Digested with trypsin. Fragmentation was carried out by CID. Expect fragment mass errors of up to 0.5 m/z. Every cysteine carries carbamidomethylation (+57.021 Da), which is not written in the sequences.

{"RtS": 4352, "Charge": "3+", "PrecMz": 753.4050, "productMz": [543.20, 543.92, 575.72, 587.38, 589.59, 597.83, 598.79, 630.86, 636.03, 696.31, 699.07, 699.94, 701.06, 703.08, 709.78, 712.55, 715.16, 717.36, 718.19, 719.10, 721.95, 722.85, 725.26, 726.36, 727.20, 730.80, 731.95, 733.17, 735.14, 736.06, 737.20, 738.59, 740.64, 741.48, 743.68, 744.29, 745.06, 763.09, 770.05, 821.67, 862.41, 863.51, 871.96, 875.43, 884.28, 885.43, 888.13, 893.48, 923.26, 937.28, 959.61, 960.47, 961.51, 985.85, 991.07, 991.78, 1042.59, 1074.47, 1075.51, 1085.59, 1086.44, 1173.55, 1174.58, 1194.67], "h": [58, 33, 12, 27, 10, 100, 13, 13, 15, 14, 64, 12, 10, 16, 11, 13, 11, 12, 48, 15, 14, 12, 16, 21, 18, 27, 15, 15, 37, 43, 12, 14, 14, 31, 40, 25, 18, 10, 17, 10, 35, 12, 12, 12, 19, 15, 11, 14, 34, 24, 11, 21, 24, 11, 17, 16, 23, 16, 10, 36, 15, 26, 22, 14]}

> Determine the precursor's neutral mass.
2257.193 Da, calculated as (m/z − 1.00728) × 3.

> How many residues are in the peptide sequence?
The peptide has 21 residues.

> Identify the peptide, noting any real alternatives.
EAGVHGLVVPDVPLEETDILR
Estimated confidence: almost certain

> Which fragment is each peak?
875.43 y7 | 1085.59 y9 | 543.20 y9^2 | 699.07 y12^2 | 862.41 b9 | 959.61 b10 | 1074.47 b11 | 1173.55 b12 | 587.38 b12^2 | 636.03 b13^2 | 821.67 b16^2 | 871.96 b17^2 | 1042.59 b20^2 | 863.51 b9 M+1 | 1075.51 b11 M+1 | 1086.44 y9 M+1 | 1174.58 b12 M+1

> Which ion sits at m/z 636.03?
What appears at m/z 636.03 is b13^2, namely the first 13 residues (EAGVHGLVVPDVP), charge 2+.

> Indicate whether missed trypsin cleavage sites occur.
No missed cleavages.

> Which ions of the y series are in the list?
y7, y9 and y12.

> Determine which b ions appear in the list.
b9, b10, b11, b12, b13, b16, b17 and b20.